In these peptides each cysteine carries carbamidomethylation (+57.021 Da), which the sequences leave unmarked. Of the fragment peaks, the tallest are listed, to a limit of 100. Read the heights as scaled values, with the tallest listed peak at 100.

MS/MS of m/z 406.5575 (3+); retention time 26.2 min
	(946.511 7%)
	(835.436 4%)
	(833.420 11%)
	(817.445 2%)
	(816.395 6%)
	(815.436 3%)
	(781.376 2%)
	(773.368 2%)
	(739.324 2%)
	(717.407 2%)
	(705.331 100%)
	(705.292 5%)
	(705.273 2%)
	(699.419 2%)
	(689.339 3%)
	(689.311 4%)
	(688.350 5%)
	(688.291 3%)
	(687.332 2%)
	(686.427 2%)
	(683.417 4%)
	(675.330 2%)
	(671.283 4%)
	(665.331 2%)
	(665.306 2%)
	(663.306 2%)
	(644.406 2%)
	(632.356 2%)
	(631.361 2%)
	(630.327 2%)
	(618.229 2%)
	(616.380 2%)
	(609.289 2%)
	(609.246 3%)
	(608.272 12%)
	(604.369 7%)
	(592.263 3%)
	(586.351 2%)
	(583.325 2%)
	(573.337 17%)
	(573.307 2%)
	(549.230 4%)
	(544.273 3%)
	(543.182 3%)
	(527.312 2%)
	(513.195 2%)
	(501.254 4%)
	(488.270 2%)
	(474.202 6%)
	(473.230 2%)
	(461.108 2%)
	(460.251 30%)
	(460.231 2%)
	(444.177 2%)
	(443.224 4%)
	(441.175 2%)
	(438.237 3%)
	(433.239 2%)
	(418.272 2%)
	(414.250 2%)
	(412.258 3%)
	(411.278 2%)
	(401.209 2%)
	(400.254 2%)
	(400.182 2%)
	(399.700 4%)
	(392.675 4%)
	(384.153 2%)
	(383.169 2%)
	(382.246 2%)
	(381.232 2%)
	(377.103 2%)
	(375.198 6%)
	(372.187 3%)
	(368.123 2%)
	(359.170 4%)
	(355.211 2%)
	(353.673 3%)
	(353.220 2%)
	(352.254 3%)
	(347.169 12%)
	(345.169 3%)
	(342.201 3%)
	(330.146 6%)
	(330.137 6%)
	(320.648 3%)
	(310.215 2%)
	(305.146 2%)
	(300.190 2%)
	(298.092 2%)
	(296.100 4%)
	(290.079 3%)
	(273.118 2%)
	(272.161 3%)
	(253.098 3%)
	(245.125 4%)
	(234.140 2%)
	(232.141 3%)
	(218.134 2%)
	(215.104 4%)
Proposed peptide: LSALKPFNDGR
How sure: 99%
PTMs: none; Chemical formula: C54H88N16O16; Precursor mass error: -4.7 ppm; Matched intensity: 35%; Measured neutral mass: 1216.651 Da; Order taken from the database: L1-A3, P6-N8, G10-R11
Fragment annotation:
y2 +GR 232.14
y3 +D 347.17
y6 +PFN 705.33
y7 +K 833.42
y8 +L 946.51
b3 +LSA 272.16
y7-17 816.40
internal-PFN 359.17
internal-SALK 400.25
internal-PFND 474.20

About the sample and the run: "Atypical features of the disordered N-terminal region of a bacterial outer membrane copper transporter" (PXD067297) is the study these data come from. The material is from Caulobacter vibrioides NA1000. Sample conditions: strain: NA1000; medium: PYE. Digestion protease: trypsin. The spectra were recorded on timsTOF Pro.